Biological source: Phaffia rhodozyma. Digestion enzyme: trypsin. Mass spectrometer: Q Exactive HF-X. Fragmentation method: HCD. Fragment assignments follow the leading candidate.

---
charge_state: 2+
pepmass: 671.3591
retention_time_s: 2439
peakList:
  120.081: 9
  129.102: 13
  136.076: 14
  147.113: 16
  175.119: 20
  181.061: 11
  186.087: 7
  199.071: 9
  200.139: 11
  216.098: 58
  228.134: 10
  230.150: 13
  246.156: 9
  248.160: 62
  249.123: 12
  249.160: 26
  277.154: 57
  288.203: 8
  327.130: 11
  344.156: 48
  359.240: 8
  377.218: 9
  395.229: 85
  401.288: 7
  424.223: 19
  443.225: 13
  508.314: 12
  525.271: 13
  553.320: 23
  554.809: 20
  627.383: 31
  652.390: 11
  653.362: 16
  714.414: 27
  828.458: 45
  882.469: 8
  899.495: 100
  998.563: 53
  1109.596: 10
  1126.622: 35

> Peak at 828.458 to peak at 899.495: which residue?
Gap 71.037: alanine (A), residue mass 71.037.

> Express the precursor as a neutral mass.
In daltons, 1340.704, from (m/z − 1.00728) × 2.

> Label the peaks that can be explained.
y1 = 175.119; internal-AN = 186.087; b2-NH3 = 199.071; internal-QV-CO = 200.139; b2 = 216.098; internal-QV = 228.134; y2 = 288.203; b3-NH3 = 327.130; b3 = 344.156; y3 = 401.288; b4 = 443.225; y10-H2O 2+ = 554.809; y5 = 627.383; y6 = 714.414; y7 = 828.458; y8-NH3 = 882.469; y8 = 899.495; y9 = 998.563; y10-NH3 = 1109.596; y10 = 1126.622

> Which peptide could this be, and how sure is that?
SQQVANSPEIIR
Probability: 99%

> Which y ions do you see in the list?
y1, y2, y3, y5, y6, y7, y8, y9 and y10.

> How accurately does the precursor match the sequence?
The m/z calculates to 671.3597, so the error is -0.9 ppm.

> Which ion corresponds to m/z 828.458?
Peak m/z 828.458 -> y7: the last 7 residues (NSPEIIR), charge 1+.